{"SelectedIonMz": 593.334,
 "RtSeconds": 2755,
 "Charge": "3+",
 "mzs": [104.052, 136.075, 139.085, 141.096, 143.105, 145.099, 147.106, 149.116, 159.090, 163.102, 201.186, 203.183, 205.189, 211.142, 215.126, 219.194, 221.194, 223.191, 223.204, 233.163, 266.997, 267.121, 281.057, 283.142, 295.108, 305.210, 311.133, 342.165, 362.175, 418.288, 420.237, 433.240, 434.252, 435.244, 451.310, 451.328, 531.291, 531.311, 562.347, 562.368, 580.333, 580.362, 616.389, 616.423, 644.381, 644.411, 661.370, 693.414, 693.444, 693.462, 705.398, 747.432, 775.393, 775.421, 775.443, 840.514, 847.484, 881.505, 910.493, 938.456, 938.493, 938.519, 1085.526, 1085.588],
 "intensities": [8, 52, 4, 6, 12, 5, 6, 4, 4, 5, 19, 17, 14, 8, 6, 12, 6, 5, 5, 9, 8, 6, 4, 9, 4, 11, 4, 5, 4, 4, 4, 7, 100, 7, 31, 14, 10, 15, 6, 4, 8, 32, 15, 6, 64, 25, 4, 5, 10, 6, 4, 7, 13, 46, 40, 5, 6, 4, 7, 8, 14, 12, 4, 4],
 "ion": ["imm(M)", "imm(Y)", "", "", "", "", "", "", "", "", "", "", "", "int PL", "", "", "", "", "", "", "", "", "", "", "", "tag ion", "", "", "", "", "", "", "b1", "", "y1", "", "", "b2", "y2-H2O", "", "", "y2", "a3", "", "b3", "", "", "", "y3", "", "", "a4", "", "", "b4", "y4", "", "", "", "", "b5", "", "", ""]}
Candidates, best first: {"(itraq8)-EPLMYFIEK(itraq8)": 0.99}
PTMs: an iTRAQ 8-plex tag on the N-terminus and an iTRAQ 8-plex tag on K9
Elemental formula: C70[13C]14H132N16[15N]2O21S
Protein: Myomesin 2 (MYOM2, A0ABI7VVK2)
Position in protein: 581-589
Neutral mass: 1776.980 Da
Order not shown by the fragments: none

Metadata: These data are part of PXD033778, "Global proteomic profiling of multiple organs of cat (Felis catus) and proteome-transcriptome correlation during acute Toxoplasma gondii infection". Source species: Felis catus. Sample details: time: 7 days post-infection. Cleaved with trypsin. Instrument = TripleTOF 5600.